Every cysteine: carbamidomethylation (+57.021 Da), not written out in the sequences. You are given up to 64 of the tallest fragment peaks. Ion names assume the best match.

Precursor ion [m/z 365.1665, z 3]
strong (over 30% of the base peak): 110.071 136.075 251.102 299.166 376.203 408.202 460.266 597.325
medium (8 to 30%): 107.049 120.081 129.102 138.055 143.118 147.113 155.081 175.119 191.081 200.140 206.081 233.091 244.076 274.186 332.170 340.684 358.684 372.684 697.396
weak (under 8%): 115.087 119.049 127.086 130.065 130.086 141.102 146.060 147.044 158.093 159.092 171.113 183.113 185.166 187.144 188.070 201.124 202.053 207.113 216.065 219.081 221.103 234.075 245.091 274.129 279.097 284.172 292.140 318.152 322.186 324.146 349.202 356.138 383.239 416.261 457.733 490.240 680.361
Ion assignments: {"175.119": "y1 +R", "274.186": "y2 +V", "460.266": "y3 +W", "597.325": "y4 +H", "299.166": "y4²⁺", "372.684": "y5²⁺ +M[Oxidation]", "408.202": "y6²⁺ +A", "279.097": "b2 +DY", "158.093": "y1-NH3", "680.361": "y5-CH4SO", "340.684": "y5-CH4SO²⁺", "376.203": "y6-CH4SO²⁺", "251.102": "a2", "219.081": "internal AM[Oxidation]", "324.146": "internal HW", "356.138": "internal AM[Oxidation]H", "110.071": "immonium H", "136.075": "immonium Y", "159.092": "immonium W"}
Hits:
  DYAM[Oxidation]HWVR | almost certain
Elemental formula: C49H68N14O13S
Calculated monoisotopic mass: 1092.4811 Da
Mass error: -3.1 ppm
Intensity explained: 63%
Backbone bonds with an ion: 6 of 7
Precursor neutral mass: 1092.478 Da

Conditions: In terms of species, the sample is from Homo sapiens. The spectra were recorded with HCD fragmentation.